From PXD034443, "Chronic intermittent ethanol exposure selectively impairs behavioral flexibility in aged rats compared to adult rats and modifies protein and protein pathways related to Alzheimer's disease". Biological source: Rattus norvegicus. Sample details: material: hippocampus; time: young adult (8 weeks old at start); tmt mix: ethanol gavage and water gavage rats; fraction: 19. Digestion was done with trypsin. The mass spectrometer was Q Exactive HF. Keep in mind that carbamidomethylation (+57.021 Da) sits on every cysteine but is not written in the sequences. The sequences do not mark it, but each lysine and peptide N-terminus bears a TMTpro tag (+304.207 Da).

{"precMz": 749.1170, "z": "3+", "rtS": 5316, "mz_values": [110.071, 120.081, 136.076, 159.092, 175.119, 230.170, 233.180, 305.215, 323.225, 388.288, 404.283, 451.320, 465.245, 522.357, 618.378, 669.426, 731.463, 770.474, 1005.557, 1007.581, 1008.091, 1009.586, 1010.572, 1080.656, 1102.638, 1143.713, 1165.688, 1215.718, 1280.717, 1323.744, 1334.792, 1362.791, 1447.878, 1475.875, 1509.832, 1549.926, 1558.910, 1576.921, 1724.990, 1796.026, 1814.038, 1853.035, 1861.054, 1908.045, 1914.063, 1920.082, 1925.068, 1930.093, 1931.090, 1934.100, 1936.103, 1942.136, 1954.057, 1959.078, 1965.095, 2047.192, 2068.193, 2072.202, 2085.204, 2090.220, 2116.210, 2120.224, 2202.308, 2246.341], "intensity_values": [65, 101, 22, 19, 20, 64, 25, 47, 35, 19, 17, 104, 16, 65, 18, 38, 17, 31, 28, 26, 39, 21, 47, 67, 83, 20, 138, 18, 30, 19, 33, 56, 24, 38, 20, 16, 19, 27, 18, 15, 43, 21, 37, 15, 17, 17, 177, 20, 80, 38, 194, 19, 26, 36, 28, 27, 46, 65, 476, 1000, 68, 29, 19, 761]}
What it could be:
* KVEDLFLTFAK, carrying a sodium ion in place of a proton (+21.982 Da) at an undetermined site	about even
Peak labels: 120.081 is imm(F), 305.215 is intact tag, 451.320 is y1+, 522.357 is y2+, 669.426 is y3+, 770.474 is y4+, 1102.638 is b4+, 1143.713 is y7+, 1215.718 is b5+, 1280.717 is y8+, 1334.792 is a6+, 1362.791 is b6+, 1447.878 is a7+, 1475.875 is b7+, 1558.910 is b8-H2O+, 1576.921 is b8+